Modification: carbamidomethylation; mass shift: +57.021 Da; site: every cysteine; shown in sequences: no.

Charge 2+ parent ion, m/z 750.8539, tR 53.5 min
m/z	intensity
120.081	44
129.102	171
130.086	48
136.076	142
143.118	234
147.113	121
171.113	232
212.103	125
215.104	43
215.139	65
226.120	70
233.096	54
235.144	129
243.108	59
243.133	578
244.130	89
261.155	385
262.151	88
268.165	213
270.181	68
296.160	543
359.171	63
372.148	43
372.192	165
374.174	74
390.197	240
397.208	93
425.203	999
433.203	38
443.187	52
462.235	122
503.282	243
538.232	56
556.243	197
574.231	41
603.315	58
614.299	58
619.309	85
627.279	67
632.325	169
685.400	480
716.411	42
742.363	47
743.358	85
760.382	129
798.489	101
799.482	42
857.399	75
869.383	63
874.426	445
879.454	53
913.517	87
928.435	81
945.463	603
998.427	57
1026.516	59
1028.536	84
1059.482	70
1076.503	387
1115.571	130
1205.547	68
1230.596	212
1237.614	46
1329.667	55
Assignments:
y1 +K 147.113
y2 +N 261.155
y3 +E 390.197
y4 +L 503.282
y5 +E 632.325
y6 +Q 760.382
y7 +N 874.426
y8 +A 945.463
y9 +M 1076.503
y10 +E 1205.547
b3 +[-17.0265]-QAL 296.160
b4 +E 425.203
b5 +M 556.243
b6 +A 627.279
b8 +NQ 869.383
b9 +E 998.427
y1-H2O 129.102
y1-NH3 130.086
y2-NH3 244.130
y6-NH3 743.358
y7-NH3 857.399
y8-NH3 928.435
y9-NH3 1059.482
b5-H2O 538.232
a3 268.165
a4 397.208
LE-CO internal 215.139
NQ internal 243.108
LE internal 243.133
LEM internal 374.174
ANQE internal 443.187
Best match: [-17.0265]-QALEMANQELENK - 0.99
Formula: C62H101N17O24S
Monoisotopic mass: 1499.6926 Da
Backbone bonds with an ion: 10 of 12
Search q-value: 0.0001
From protein: Tropomyosin (PSYICH_LOCUS13360, A0A9P0GJV2)
Taxon: Psylliodes chrysocephalus
Measured neutral mass: 1499.693 Da
Residues whose order the peaks leave open: Q1-L3

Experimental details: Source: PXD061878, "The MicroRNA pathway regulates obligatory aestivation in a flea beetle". The sample under study is from Psylliodes chrysocephalus. Sample conditions: material: whole body, adult females (pool of 4). The sample was digested using trypsin. Instrument and fragmentation method: Q Exactive, HCD.